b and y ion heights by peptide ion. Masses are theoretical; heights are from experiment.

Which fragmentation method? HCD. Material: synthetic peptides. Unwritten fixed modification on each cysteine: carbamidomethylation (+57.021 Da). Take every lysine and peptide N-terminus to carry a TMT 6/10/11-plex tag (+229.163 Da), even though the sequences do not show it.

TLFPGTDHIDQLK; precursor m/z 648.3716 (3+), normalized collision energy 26
376.2757=230 <y1>
489.3598=150 <y2>
491.7978=300 <y6^2>
549.3113=80 <y7^2>
549.7927=1000 <b8^2>
591.3704=120 <b3>
606.3347=670 <b9^2>
617.4184=190 <y3>
663.8482=540 <b10^2>
676.8722=100 <y10^2>
727.8775=320 <b11^2>
732.4453=750 <y4>
750.4064=30 <y11^2>
784.4196=270 <b12^2>
806.9484=20 <y12^2>
845.5294=280 <y5>
846.4922=80 <b6>
961.5192=310 <b7>
1098.5781=60 <b8>

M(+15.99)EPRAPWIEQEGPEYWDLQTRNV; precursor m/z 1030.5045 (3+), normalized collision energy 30
232.1292=60 <y2>
380.2047=90 <b4^2>
388.2303=90 <y3>
489.2780=150 <y4>
506.2482=450 <b2>
557.2892=100 <b7^2>
617.3365=110 <y5>
678.3526=310 <b9^2>
730.4206=1000 <y6>
742.3819=240 <b10^2>
806.9032=580 <b11^2>
835.4139=340 <b12^2>
845.4476=200 <y7>
948.4616=220 <b14^2>
1123.0330=90 <b16^2>
1180.5464=390 <b17^2>
1194.5902=290 <y9>
1292.6326=740 <y21^2>
1355.6979=90 <b9>
1420.6855=280 <y11>
1477.7070=290 <y12>

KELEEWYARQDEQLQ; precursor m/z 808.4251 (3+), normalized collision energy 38
147.0764=1000 <y1>
260.1605=290 <y2>
294.2177=120 <b1^2>
358.7390=620 <b2^2>
415.2810=250 <b3^2>
479.8023=530 <b4^2>
544.3236=830 <b5^2>
587.4281=170 <b1>
637.3633=490 <b6^2>
718.8950=370 <b7^2>
754.4135=280 <b8^2>
829.5547=50 <b3>
832.4641=110 <b9^2>
896.4933=30 <b10^2>
916.4483=50 <y7>
954.0068=500 <b11^2>
958.5974=120 <b4>
987.4854=120 <y8>
1018.5281=390 <b12^2>
1082.5574=550 <b13^2>
1087.6399=150 <b5>
1139.0994=40 <b14^2>
1150.5487=150 <y9>
1273.7192=60 <b6>
1336.6281=100 <y10>
1465.6707=50 <y11>
1594.7133=30 <y12>

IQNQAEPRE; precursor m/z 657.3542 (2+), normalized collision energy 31
343.2543=110 <b1>
401.2143=680 <y3>
471.3128=60 <b2>
530.2569=20 <y4>
583.8276=100 <b8^2>
585.3558=40 <b3>
601.2940=30 <y5>
713.4144=80 <b4>
729.3526=30 <y6>
784.4515=140 <b5>
843.3955=80 <y7>
913.4941=1000 <b6>
971.4541=190 <y8>

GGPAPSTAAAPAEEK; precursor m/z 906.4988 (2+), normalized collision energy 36
287.1917=170 <b1>
344.2131=280 <b2>
376.2757=390 <y1>
441.2659=90 <b3>
505.3183=250 <y2>
512.3030=690 <b4>
609.3558=20 <b5>
634.3609=110 <y3>
650.8510=20 <y11^2>
696.3878=120 <b6>
705.3980=40 <y4>
763.4066=20 <y14^2>
797.4355=130 <b7>
802.4508=1000 <y5>
868.4726=210 <b8>
873.4879=270 <y6>
939.5097=300 <b9>
944.5250=190 <y7>
1010.5468=410 <b10>
1015.5621=110 <y8>
1116.6099=70 <y9>
1178.6367=20 <b12>
1203.6418=30 <y10>
1300.6946=210 <y11>
1307.6793=40 <b13>
1371.7317=10 <y12>
1436.7219=30 <b14>
1468.7845=30 <y13>